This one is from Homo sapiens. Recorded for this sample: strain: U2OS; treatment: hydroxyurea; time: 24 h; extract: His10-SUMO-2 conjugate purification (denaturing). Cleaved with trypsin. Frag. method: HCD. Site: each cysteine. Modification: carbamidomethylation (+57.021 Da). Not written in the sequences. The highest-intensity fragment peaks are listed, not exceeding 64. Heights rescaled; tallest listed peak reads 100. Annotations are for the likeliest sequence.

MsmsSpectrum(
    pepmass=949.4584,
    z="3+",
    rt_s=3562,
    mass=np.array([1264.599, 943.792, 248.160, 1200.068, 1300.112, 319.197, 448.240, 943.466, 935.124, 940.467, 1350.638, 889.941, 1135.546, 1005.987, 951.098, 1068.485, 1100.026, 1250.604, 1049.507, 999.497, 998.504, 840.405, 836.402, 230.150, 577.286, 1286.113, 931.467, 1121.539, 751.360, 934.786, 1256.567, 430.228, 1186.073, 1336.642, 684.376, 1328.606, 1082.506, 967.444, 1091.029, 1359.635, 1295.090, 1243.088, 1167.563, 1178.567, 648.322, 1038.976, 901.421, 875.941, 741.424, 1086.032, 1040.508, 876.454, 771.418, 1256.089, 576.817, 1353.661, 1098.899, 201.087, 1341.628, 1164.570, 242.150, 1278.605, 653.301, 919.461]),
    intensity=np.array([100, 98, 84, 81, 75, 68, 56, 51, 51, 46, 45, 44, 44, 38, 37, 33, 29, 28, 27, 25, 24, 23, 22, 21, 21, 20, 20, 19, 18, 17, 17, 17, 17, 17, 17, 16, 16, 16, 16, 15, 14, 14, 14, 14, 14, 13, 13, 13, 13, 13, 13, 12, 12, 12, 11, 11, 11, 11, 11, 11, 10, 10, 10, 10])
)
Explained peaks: 248.16 y2 +TK, 319.20 y3 +A, 448.24 y4 +E, 577.29 y5 +E, 648.32 y6 +A, 836.40 y8 +ST, 967.44 y9 +M, 1068.49 y10 +T, 1167.56 y11 +V, 242.15 b2 +(carb)-VV, 684.38 b6, 771.42 b7 +S, 576.82 b11^2+, 840.41 b15^2+, 889.94 b16^2+ +V, 940.47 b17^2+ +T, 1005.99 b18^2+ +M, 1049.51 b19^2+ +S, 1100.03 b20^2+ +T, 1135.55 b21^2+ +A, 1200.07 b22^2+ +E, 1264.60 b23^2+ +E, 1300.11 b24^2+ +A, 1350.64 b25^2+ +T, 230.15 y2-H2O, 430.23 y4-H2O, 931.47 b17-H2O^2+, 1040.51 b19-H2O^2+, 1091.03 b20-H2O^2+, 1256.09 b23-NH3^2+, 1341.63 b25-H2O^2+, 943.47 p-H2O^3+, 943.79 p-NH3^3+, 201.09 internal AE
Sequence: (carb)-VVTNARSPGARCYGFVTMSTAEEATK
Chance of being right: 99%
Modified residues: carbamylation on the N-terminus | Error: +1.6 ppm | Matched intensity: 70% | Backbone bonds with an ion: 15 of 25 | From protein: Scaffold attachment factor B1 (SAFB, Q15424)